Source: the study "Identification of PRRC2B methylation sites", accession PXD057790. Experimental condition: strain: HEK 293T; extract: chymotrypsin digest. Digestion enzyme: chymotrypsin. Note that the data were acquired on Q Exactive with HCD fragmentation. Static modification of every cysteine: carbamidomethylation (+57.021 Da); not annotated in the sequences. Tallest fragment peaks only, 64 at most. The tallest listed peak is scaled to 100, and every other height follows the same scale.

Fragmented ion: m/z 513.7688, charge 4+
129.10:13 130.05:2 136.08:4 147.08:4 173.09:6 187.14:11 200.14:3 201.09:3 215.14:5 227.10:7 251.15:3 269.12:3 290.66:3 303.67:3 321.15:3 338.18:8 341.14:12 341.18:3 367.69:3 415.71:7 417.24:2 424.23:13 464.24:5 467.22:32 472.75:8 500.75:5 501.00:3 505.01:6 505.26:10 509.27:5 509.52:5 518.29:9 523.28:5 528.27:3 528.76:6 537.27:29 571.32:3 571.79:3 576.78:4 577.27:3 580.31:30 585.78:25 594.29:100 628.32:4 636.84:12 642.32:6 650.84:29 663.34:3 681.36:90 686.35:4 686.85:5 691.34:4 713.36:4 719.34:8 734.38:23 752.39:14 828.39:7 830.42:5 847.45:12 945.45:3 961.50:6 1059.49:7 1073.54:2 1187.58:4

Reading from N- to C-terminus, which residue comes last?
It is tyrosine (Y).

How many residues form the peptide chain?
Number of residues: 17.

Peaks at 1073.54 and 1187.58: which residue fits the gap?
The residue matching the gap of 114.04 is asparagine (N), residue mass 114.04.

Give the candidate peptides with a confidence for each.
{"KGIDRYNPENLATLERY": "99%"}

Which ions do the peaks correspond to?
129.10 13 ?
130.05 2 ?
136.08 4 imm Y
147.08 4 ?
173.09 6 AT internal
187.14 11 TL-28 internal
200.14 3 ?
201.09 3 ?
215.14 5 TL internal
227.10 7 PE internal
251.15 3 ?
269.12 3 ?
290.66 3 y(4)^2
303.67 3 ?
321.15 3 y(2)-17
338.18 8 y(2)
341.14 12 NPE internal
341.18 3 y(5)^2
367.69 3 y(6)-18^2
415.71 7 b(7)-17^2
417.24 2 ?
424.23 13 b(7)^2
464.24 5 b(8)-17^2
467.22 32 y(3)
472.75 8 b(8)^2
500.75 5 ?
501.00 3 ?
505.01 6 ?
505.26 10 ?
509.27 5 prec-18^4
509.52 5 prec-17^4
518.29 9 ?
523.28 5 ?
528.27 3 b(9)-18^2
528.76 6 b(9)-17^2
537.27 29 b(9)^2
571.32 3 ?
571.79 3 ?
576.78 4 ?
577.27 3 ?
580.31 30 y(4)
585.78 25 b(10)-17^2
594.29 100 b(10)^2
628.32 4 ?
636.84 12 ?
642.32 6 b(11)-17^2
650.84 29 b(11)^2
663.34 3 y(5)-18
681.36 90 y(5)
686.35 4 b(12)^2
686.85 5 b(12)^2 13C
691.34 4 ?
713.36 4 ?
719.34 8 ?
734.38 23 y(6)-18
752.39 14 y(6)
828.39 7 ?
830.42 5 b(7)-17
847.45 12 b(7)
945.45 3 ?
961.50 6 y(8)-18
1059.49 7 ?
1073.54 2 b(9)
1187.58 4 b(10)

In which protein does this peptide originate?
Eukaryotic translation initiation factor 3 subunit K (EIF3K, Q9UBQ5), residues 16 to 32.

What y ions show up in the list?
y2, y3, y4, y5 and y6.

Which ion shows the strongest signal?
The peak at m/z 594.29 is the ion b(10)^2, which here means the first 10 residues (KGIDRYNPEN), charge 2+.

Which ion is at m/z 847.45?
m/z 847.45, ion b(7), the first 7 residues (KGIDRYN), charge 1+.